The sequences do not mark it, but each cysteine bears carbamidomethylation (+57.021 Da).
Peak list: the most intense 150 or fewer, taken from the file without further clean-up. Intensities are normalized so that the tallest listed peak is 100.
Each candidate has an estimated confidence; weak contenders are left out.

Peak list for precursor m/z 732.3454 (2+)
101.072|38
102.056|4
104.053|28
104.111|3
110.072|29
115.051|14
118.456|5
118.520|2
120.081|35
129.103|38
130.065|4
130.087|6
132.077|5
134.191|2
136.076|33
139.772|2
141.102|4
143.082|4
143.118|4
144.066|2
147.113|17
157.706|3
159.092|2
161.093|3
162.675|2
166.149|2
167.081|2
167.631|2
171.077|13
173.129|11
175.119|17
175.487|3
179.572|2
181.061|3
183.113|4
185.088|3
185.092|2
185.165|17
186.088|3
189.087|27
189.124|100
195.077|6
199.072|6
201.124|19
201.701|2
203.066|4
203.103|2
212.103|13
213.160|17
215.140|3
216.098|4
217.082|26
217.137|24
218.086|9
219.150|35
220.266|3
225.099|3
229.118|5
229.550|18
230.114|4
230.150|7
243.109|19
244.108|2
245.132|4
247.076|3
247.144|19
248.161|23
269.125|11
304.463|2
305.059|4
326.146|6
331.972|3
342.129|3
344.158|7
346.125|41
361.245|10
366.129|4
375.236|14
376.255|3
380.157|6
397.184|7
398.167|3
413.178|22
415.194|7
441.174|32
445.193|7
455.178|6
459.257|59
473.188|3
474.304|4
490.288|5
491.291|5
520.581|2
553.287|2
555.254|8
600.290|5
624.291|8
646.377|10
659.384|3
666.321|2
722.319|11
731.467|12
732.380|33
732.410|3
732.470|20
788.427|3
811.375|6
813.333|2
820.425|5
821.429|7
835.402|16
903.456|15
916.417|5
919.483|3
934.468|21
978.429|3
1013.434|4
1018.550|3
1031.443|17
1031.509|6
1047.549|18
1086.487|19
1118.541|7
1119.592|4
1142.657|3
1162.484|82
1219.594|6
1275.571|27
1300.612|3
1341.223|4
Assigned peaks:
mz,ion
189.124,y2 +VA
189.087,b2 +ST
441.174,b4 +DH
666.321,b6 +PK
415.194,b7 2+ +Y
916.417,b8 +S
1031.443,b9 +D
1162.484,b10 +M
1275.571,b11 +I
171.077,b2-H2O
811.375,b7-H2O
1013.434,b9-H2O
161.093,a2
413.178,a4
366.129,internal-YSD
722.319,internal-PKYSDM
104.053,imm. M
110.072,imm. H
136.076,imm. Y
Peptide: STDHPKYSDMIVA (near certain)
Modifications: none
Formula: C63H98N16O22S
Calculated monoisotopic mass: 1462.6762 Da
Intensity explained: 31%
Bond coverage: 8 of 12
Precursor neutral mass: 1462.676 Da
Stretches of unproven order: S1-T2, D3-H4, P5-K6, V12-A13

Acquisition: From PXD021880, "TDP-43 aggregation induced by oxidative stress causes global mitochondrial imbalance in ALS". The sample was prepared from Mus musculus. The proteins were cleaved with trypsin. Acquisition instrument: Q Exactive HF. Processing: isotope clusters collapsed and converted to charge 1; other peaks left as measured.